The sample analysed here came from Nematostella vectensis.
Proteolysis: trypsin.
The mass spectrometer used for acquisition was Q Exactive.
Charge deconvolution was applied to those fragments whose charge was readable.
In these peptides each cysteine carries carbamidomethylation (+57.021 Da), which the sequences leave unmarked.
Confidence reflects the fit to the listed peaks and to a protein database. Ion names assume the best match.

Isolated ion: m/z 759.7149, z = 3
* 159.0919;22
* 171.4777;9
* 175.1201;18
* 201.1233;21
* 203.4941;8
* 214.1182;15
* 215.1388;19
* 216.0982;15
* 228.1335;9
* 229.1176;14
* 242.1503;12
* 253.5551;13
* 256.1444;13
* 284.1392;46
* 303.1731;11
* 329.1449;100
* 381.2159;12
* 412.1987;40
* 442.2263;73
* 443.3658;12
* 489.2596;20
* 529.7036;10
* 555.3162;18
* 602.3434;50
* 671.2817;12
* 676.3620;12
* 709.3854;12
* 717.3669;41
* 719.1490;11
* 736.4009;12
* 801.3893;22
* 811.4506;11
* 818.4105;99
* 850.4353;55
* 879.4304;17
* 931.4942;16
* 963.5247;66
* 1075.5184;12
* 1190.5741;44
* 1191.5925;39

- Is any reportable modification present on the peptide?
  No, there is none to report.

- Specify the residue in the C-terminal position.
  Arginine, R.

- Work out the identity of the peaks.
  y1 +R	175.1201
y2 +Q	303.1731
y3 +W	489.2596
y4 +L	602.3434
y5 +D	717.3669
y6 +T	818.4105
y7 +I	931.4942
y10 +GDS	1190.5741
y13(2+) +PWQ	801.3893
b2 +LS	201.1233
b6	676.3620
int. PWQ	412.1987
int. PWQGDS	671.2817
immonium W	159.0919

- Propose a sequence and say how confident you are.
  #1 LSLSQFPWQGDSITDLWQR (prob. 99%)

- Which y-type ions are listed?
  y1, y2, y3, y4, y5, y6, y7, y10 and y13.

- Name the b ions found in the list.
  b2 and b6.